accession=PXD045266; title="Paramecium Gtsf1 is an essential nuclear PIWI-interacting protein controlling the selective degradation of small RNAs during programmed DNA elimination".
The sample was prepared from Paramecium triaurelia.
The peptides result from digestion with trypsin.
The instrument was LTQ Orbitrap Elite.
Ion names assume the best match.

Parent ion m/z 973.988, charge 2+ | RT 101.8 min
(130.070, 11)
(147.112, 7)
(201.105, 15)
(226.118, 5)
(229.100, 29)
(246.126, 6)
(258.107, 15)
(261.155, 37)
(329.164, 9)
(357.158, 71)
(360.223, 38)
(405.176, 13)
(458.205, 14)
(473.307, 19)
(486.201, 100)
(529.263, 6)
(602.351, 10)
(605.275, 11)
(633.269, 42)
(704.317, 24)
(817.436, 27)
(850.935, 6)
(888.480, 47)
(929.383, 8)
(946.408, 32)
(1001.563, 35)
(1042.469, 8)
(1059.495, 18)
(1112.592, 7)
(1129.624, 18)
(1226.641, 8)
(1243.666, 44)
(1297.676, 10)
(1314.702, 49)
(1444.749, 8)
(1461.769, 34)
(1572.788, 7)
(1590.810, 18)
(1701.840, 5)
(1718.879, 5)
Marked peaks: 147.11 [y1], 261.16 [y2], 360.22 [y3], 473.31 [y4], 602.35 [y5], 817.44 [y7], 888.48 [y8], 1001.56 [y9], 1129.62 [y10], 1243.67 [y11], 1314.70 [y12], 1461.77 [y13], 1590.81 [y14], 1718.88 [y15], 229.10 [b2], 357.16 [b3], 486.20 [b4], 633.27 [b5], 704.32 [b6], 946.41 [b8], 1059.50 [b9], 1112.59 [y10-NH3], 1226.64 [y11-NH3], 1297.68 [y12-NH3], 1444.75 [y13-NH3], 1572.79 [y14-H2O], 1701.84 [y15-NH3], 850.94 [y15-H2O^2], 929.38 [b8-NH3], 1042.47 [b9-NH3], 130.07 [a1], 201.11 [a2], 329.16 [a3], 458.21 [a4], 605.28 [a5], 258.11 [int. QE], 405.18 [int. QEF]
Peptide candidates:
- [+26.0157]-MAQEFANQLANTEIVNK, probable
Matched intensity: 98%; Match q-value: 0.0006; Protein: Uncharacterized protein (PSON_ATCC_30995.1.T0880154, A0A8S1PVU4); Position in protein: 308-324; Observed mass: 1945.961 Da; Residues whose order the peaks leave open: M1-A2, N11-T12